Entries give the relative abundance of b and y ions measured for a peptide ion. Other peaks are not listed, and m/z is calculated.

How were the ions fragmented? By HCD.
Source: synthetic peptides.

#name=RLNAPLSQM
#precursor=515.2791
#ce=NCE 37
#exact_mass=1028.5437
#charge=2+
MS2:
150.058|51 y1
276.666|11 b5^2+
278.117|5 y2
376.724|5 b7^2+
384.235|11 b3
455.272|100 b4
552.325|6 b5
575.286|5 y5
665.409|59 b6
752.441|32 b7
880.500|14 b8

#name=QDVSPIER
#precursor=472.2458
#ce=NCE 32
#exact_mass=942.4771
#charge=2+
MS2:
175.119|34 y1
244.093|16 b2
257.653|32 y4^2+
301.169|9 y5^2+
304.162|11 y2
343.161|4 b3
417.246|12 y3
514.298|100 y4
601.330|79 y5
700.399|44 y6
815.426|19 y7

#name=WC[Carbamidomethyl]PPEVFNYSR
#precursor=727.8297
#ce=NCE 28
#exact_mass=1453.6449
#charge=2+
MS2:
175.119|1 y1
262.151|1 y2
347.117|16 b2
425.214|1 y3
444.170|1 b3
506.248|9 y8^2+
539.257|1 y4
554.775|100 y9^2+
634.790|3 y10^2+
686.326|3 y5
785.394|3 y6
914.437|2 y7
1011.489|10 y8
1108.542|60 y9
1268.573|1 y10

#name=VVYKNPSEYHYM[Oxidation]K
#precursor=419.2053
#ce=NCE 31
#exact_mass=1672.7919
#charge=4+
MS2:
147.113|21 y1
199.144|31 b2
294.148|20 y2
297.639|13 y4^2+
357.492|12 y8^3+
379.171|18 y5^2+
438.205|18 y10^3+
457.212|34 y3
487.208|23 y7^2+
492.559|28 y11^3+
525.582|7 y12^3+
535.734|100 y8^2+
592.756|36 y9^2+
594.270|29 y4
604.345|3 b5
656.803|27 y10^2+
738.335|11 y11^2+
757.334|23 y5
886.376|13 y6
973.408|21 y7
1070.461|36 y8

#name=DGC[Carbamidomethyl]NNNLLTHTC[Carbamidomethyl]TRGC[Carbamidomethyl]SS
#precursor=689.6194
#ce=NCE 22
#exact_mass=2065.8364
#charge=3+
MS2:
106.050|8 y1
173.056|5 b2
193.082|4 y2
333.086|30 b3
447.129|6 b4
533.214|12 y9^2+
561.172|4 b5
583.737|31 y10^2+
640.280|64 y11^2+
667.283|4 y6
696.822|34 y12^2+
753.843|40 y13^2+
810.865|47 y14^2+
867.886|100 y15^2+
928.361|6 y8
947.901|11 y16^2+
981.404|17 b17^2+

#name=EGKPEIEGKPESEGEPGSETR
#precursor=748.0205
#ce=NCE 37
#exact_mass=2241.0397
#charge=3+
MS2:
175.119|8 y1
187.071|3 b2
276.167|30 y2
315.166|12 b3
323.661|12 y6^2+
405.209|2 y3
412.219|3 b4
492.241|3 y4
541.262|3 b5
549.263|10 y5
637.778|10 y12^2+
646.315|100 y6
654.346|26 b6
701.826|4 y13^2+
705.841|1 b13^2+
730.337|4 y14^2+
775.358|6 y7
783.388|3 b7
794.858|3 y15^2+
832.380|32 y8
840.410|3 b8
851.400|4 y16^2+
915.921|2 y17^2+
961.422|11 y9
964.448|15 y18^2+
968.505|4 b9
1048.454|32 y10
1177.497|10 y11
1274.550|81 y12
1402.645|3 y13
1459.666|7 y14
1588.708|3 y15
1701.793|1 y16

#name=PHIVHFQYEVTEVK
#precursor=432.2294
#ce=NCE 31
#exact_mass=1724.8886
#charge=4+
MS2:
147.113|25 y1
235.119|34 b2
238.639|8 y4^2+
246.181|43 y2
288.174|1 y5^2+
292.669|8 b5^2+
348.203|7 b3
366.203|10 b6^2+
375.224|17 y3
430.232|100 b7^2+
447.271|6 b4
451.231|1 b11^3+
476.271|69 y4
511.764|33 b8^2+
575.340|22 y5
576.285|26 b9^2+
584.330|15 b5
625.819|1 b10^2+
704.383|2 y6
731.399|15 b6
790.399|1 b13^2+
859.457|11 b7
1022.521|3 b8
1151.563|3 b9

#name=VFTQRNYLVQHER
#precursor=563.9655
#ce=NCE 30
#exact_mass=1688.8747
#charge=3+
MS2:
175.119|6 y1
221.114|1 y3^2+
247.144|7 b2
304.162|3 y2
334.677|4 y5^2+
441.220|20 y3
455.233|4 b7^2+
511.775|1 b8^2+
569.279|23 y4
607.823|1 y9^2+
625.338|15 b10^2+
668.347|25 y5
671.852|12 y10^2+
722.376|100 y11^2+
746.394|4 b6
781.432|4 y6
795.910|60 y12^2+
909.458|8 b7
1022.542|9 b8
1121.610|2 b9
1249.669|1 b10

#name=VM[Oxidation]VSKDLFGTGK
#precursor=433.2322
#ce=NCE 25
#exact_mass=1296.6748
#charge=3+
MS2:
147.113|4 y1
181.605|1 y4^2+
204.134|8 y2
247.111|29 b2
255.140|7 y5^2+
281.157|1 b5^2+
305.182|5 y3
311.682|1 y6^2+
338.670|7 b6^2+
346.180|6 b3
362.203|39 y4
395.212|8 b7^2+
468.747|2 b8^2+
476.759|35 y9^2+
509.272|39 y5
526.293|100 y10^2+
547.781|1 b10^2+
561.307|1 b5
576.292|1 b11^2+
599.810|96 y11^2+
622.356|10 y6
676.333|9 b6
737.383|16 y7
789.417|7 b7
865.478|5 y8
952.510|9 y9
1051.578|1 y10

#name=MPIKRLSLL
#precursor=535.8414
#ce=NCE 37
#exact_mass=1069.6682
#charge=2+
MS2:
132.102|10 y1
229.101|8 b2
245.186|6 y2
313.694|1 b5^2+
342.185|10 b3
365.253|1 y6^2+
421.795|5 y7^2+
470.321|61 y8^2+
601.403|17 y5
626.381|2 b5
729.498|87 y6
739.465|2 b6
842.582|81 y7
939.635|100 y8

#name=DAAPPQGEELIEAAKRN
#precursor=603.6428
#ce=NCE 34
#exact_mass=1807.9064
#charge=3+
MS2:
133.061|24 y1
187.071|77 b2
244.651|3 y4^2+
258.108|19 b3
280.169|11 y5^2+
289.162|4 y2
344.690|10 y6^2+
355.161|3 b4
401.233|8 y7^2+
417.257|8 y3
457.775|2 y8^2+
488.294|13 y4
522.296|2 y9^2+
559.331|23 y5
615.328|7 y11^2+
637.294|1 b7
679.357|7 y12^2+
688.374|29 y6
727.884|57 y13^2+
776.410|100 y14^2+
801.458|9 y7
811.928|2 y15^2+
914.542|2 y8
1043.584|2 y9
1172.627|1 y10
1229.648|3 y11